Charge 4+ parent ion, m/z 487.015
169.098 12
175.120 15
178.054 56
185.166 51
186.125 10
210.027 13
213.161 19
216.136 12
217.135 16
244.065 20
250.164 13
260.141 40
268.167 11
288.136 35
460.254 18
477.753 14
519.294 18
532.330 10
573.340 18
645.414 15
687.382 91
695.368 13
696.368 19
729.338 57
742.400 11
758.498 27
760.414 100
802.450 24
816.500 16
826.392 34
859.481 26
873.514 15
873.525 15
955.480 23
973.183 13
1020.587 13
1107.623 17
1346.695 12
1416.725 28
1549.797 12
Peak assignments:
y1 175.120
y7 873.514
y8 1020.587
y9 1107.623
y13 1549.797
Best hit: VKPAPDETSFSEALLK[Carbamidomethyl]R, probability 0.15 / [Carbamidomethyl]-VKPAPDETSFSEALLKR, probability 0.15 / other, probability 0.70

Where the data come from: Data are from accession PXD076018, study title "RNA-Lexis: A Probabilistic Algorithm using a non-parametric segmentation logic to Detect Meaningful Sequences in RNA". Material from Homo sapiens was analysed. Proteins were proteolysed with trypsin. The instrument was Orbitrap Exploris 480. Charge deconvolution was applied to those fragments whose charge was readable.